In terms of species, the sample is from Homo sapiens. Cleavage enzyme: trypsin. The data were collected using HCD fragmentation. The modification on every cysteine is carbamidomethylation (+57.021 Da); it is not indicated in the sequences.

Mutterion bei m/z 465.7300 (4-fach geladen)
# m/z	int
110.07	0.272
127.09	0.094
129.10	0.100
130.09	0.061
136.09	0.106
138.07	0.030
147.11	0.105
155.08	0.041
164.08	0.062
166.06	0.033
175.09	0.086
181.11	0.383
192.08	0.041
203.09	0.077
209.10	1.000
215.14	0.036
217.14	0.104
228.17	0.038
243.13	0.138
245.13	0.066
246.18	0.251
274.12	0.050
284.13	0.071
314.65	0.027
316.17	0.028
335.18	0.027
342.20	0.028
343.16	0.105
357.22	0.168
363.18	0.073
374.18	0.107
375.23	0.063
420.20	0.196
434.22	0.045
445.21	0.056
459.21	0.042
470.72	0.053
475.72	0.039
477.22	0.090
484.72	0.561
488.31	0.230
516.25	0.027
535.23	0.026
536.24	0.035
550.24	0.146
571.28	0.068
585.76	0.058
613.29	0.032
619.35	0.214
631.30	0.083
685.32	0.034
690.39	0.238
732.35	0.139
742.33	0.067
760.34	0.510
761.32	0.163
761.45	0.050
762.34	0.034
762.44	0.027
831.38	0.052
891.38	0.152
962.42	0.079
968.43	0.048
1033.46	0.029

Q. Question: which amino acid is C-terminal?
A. Lysine, written K.

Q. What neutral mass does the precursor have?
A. Computed: 1858.891 Da. Method: (m/z − 1.00728) × 4.

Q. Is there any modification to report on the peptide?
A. No modifications to list.

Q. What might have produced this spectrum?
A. HAPGAHGGPGEMAAMIEVK 99%

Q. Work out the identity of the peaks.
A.
110.07  imm H
127.09  int PG-CO
129.10  y1-H2O
130.09  y1-NH3
147.11  y1
155.08  int PG
175.09  int MA-CO
181.11  a2
203.09  int MA
209.10  b2
215.14  int IE-CO
217.14  int MI-CO
228.17  y2-H2O
243.13  int IE
245.13  int MI
246.18  y2
274.12  int MAA
284.13  int PGE
314.65  b7 2+
316.17  int AMI
335.18  a4
342.20  int IEV
343.16  b8 2+
357.22  y3-H2O
363.18  b4
374.18  int MIE
375.23  y3
420.20  b10 2+
434.22  b5
445.21  int AMIE
475.72  b11-H2O 2+
477.22  int PGAHGG
484.72  b11 2+
488.31  y4
550.24  b12 2+
571.28  b6
585.76  b13 2+
619.35  y5
685.32  b8
690.39  y6
968.43  b11

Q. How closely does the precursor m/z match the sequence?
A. Using the theoretical m/z of 465.7277, one obtains an error of +4.9 ppm.

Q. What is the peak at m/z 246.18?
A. The annotation at m/z 246.18 is y2, which stands for the last 2 residues (VK), charge 1+.